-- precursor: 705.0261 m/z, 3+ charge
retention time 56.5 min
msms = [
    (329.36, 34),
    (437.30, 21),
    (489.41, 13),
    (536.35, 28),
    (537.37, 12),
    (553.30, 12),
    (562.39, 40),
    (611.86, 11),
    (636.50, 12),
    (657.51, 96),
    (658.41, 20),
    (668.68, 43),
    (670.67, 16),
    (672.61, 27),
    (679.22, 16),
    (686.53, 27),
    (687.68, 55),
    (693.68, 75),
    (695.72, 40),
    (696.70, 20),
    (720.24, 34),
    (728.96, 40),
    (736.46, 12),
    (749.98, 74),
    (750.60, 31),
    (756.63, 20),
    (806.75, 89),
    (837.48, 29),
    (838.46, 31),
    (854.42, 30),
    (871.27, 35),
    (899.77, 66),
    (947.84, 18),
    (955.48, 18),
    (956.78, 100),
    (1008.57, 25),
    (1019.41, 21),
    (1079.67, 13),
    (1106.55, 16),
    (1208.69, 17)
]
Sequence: SNNGEIYLVHTEVPASLGGR [high, 99%]
Calculated mass: 2112.0600 Da
Precursor mass error: -1.7 ppm
Intensity explained: 54%
Neutral mass: 2112.056 Da
Fragment annotation:
* 329.36 = y7^2
* 489.41 = y5
* 553.30 = y11-H2O^2
* 562.39 = y11^2
* 611.86 = y12^2
* 657.51 = y7
* 658.41 = y7+i
* 668.68 = y13^2
* 679.22 = b12^2
* 728.96 = b13^2
* 749.98 = y14^2
* 756.63 = y8
* 806.75 = y15^2
* 871.27 = y16^2
* 899.77 = y17^2
* 956.78 = y18^2
* 1106.55 = y11-NH3

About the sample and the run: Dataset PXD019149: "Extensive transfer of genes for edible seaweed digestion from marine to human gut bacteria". Source organism: Bacteroides thetaiotaomicron. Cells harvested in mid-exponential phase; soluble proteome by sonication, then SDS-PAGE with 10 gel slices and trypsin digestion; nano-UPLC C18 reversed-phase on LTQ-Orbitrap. Conditions of this sample: strain: 3731. The proteins had been digested by trypsin. Note that the data were acquired on LTQ Orbitrap Classic with CID fragmentation. Fragment m/z values are accurate only to about 0.5.